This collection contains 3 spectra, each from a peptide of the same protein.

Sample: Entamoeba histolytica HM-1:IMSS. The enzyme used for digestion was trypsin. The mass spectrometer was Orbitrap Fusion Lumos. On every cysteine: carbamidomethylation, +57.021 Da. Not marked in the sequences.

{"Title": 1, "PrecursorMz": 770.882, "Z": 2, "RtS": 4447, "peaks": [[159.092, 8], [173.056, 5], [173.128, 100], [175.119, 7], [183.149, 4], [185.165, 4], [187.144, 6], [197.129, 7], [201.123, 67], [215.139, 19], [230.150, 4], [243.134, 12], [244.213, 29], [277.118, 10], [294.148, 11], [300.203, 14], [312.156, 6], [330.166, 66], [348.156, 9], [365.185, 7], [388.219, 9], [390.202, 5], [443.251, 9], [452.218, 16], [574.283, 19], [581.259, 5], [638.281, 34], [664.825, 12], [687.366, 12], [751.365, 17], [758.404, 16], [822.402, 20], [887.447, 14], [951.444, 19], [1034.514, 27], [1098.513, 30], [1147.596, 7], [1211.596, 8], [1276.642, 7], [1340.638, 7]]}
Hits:
1. SIEIFEALGESAM(+15.99)K - near certain
Identified fragments:
- a2+, 173.128
- b2+, 201.123
- internal IE-CO, 215.139
- y2-CH4SO+, 230.150
- internal IE, 243.134
- y2-NH3+, 277.118
- y2+, 294.148
- b3-H2O+, 312.156
- b3+, 330.166
- y3-NH3+, 348.156
- y3+, 365.185
- y4-CH4SO+, 388.219
- internal EIF, 390.202
- b4+, 443.251
- y4+, 452.218
- y6-CH4SO+, 574.283
- y5+, 581.259
- y6+, 638.281
- y7-CH4SO+, 687.366
- y7+, 751.365
- y8-CH4SO+, 758.404
- y8+, 822.402
- y9-CH4SO+, 887.447
- y9+, 951.444
- y10-CH4SO+, 1034.514
- y10+, 1098.513
- y11-CH4SO+, 1147.596
- y11+, 1211.596
- y12-CH4SO+, 1276.642
- y12+, 1340.638

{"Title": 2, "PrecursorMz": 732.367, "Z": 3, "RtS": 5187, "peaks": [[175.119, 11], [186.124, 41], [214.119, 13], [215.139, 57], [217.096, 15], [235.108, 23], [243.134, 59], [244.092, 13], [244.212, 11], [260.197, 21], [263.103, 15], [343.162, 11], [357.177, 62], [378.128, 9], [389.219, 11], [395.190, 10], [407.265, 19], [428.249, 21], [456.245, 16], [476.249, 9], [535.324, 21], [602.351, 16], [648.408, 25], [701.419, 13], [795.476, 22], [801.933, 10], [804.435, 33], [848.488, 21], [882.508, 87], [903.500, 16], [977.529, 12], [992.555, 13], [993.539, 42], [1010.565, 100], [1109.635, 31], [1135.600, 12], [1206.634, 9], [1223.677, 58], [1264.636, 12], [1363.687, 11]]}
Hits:
1. FDDTNPLKESAEFVDNIIK - near certain
Identified fragments:
- a2+, 235.108
- y2+, 260.197
- b2+, 263.103
- b3+, 378.128
- y5+, 602.351
- y6+, 701.419
- y14++, 801.933
- y7+, 848.488
- y8+, 977.529
- y10+, 1135.600
- y11+, 1264.636

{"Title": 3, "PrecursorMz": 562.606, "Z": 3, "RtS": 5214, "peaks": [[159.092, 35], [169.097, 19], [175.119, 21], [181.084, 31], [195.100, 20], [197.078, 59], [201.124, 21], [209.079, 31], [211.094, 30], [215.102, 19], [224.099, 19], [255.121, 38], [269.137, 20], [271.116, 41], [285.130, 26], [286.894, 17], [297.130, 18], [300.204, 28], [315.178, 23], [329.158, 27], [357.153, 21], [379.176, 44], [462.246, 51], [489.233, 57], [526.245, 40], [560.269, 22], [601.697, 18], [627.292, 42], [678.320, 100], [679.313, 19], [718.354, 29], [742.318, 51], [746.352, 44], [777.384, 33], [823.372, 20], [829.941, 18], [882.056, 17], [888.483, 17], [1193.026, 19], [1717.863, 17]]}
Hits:
1. APLYDWVVDTFGM(+15.99)R - near certain
Identified fragments:
- immonium W, 159.092
- b2+, 169.097
- y1+, 175.119
- y3-CH4SO+, 315.178
- y3+, 379.176
- y4-CH4SO+, 462.246
- internal PLYD, 489.233
- y4+, 526.245
- b5+, 560.269
- y5+, 627.292
- y6-CH4SO+, 678.320
- a6+, 718.354
- y6+, 742.318
- b6+, 746.352
- y7-CH4SO+, 777.384
- y7-H2O+, 823.372

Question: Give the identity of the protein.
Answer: glutamate--tRNA ligase (EHI_155570, C4LWA8).

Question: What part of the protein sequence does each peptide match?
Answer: FDDTNPLKESAEFVDNIIK (68-86), APLYDWVVDTFGMR (235-248), SIEIFEALGESAMK (472-485).

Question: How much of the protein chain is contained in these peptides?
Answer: The protein has 551 residues and they cover 47 of them (9%).